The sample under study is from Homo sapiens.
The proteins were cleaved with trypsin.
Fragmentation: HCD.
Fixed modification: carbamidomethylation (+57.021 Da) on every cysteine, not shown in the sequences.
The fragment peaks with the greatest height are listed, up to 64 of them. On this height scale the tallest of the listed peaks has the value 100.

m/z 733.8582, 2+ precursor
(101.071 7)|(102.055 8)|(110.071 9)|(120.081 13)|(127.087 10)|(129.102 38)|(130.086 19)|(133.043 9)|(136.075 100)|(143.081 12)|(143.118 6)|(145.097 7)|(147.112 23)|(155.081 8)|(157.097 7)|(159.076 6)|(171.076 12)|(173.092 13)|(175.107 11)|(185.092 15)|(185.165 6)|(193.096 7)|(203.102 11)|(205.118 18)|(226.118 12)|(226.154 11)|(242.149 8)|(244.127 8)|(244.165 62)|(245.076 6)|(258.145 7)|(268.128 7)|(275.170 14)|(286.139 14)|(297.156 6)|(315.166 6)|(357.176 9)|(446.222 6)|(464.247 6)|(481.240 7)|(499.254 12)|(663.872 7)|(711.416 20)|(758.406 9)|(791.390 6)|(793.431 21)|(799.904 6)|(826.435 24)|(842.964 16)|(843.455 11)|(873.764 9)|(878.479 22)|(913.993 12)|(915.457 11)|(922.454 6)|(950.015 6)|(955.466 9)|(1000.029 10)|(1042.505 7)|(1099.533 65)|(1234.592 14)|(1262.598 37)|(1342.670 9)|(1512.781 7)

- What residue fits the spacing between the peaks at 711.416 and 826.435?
  With a residue mass of 115.027, aspartate (D) matches the gap of 115.019.

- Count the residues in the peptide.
  The peptide has 14 residues.

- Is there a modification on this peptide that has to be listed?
  No, nothing to report.

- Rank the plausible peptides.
  AGRVDLVDESGYVS
Assignment confidence: confident

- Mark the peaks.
  205.12: y2+
499.25: b5+
711.42: b7+
826.44: b8+
955.47: b9+
1042.51: b10+
1099.53: b11+
1262.60: b12+
481.24: b5-H2O+
101.07: a2+
1234.59: a12+
102.06: immonium E
136.08: immonium Y

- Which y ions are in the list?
  y2.

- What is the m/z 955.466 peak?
  The ion b9+ gives the peak at m/z 955.466; it corresponds to the first 9 residues (AGRVDLVDE), charge 1+.

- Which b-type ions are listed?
  b5, b7, b8, b9, b10, b11 and b12.

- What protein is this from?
  Tubulin polymerization-promoting protein (TPPP, O94811), residues 190 to 203.